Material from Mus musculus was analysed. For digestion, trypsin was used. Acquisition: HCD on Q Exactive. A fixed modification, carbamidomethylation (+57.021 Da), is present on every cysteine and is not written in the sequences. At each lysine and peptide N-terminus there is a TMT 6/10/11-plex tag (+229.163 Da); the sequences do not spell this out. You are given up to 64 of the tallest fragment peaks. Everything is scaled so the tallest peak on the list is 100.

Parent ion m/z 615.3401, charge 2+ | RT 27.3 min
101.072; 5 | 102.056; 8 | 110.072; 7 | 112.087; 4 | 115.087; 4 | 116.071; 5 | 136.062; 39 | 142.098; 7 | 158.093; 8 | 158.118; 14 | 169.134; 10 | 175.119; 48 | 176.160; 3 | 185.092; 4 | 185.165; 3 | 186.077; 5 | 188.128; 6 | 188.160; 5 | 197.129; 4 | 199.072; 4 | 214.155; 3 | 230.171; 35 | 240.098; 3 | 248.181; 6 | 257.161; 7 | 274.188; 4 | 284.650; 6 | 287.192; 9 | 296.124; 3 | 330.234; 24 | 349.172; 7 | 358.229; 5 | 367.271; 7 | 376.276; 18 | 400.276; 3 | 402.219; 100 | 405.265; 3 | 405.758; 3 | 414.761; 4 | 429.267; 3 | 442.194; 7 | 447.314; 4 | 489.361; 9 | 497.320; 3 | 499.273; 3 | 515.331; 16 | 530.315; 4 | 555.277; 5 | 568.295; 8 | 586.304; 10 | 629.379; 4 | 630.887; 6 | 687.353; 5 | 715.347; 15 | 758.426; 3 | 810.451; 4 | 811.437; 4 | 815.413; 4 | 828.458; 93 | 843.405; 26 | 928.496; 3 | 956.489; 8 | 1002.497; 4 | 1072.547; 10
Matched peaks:
m/z 101.072: immonium Q
m/z 102.056: immonium E
m/z 112.087: immonium R-NH3
m/z 158.093: y1-NH3
m/z 175.119: y1
m/z 185.092: internal PS
m/z 230.171: whole tag
m/z 257.161: y2-NH3
m/z 274.188: y2
m/z 287.192: b1
m/z 402.219: b2
m/z 442.194: internal PSEQ
m/z 497.320: y4-H2O
m/z 499.273: b3
m/z 515.331: y4
m/z 555.277: internal PSEQL
m/z 568.295: b4-H2O
m/z 586.304: b4
m/z 687.353: a5
m/z 715.347: b5
m/z 810.451: y7-H2O
m/z 811.437: y7-NH3
m/z 815.413: a6
m/z 828.458: y7
m/z 843.405: b6
m/z 928.496: a7
m/z 956.489: b7
Interpretation: GDPSEQLVR
Estimated probability: 0.99
PTMs: only the fixed ones | Formula: C49[13C]4H89N14[15N]O18 | Precursor mass error: +3.4 ppm | Intensity explained: 63% | Protein match: Tensin-2 (Tns2, Q8CGB6) | Residues: 1183-1191 | Protein's organism: Mus musculus | Order not shown by the fragments: none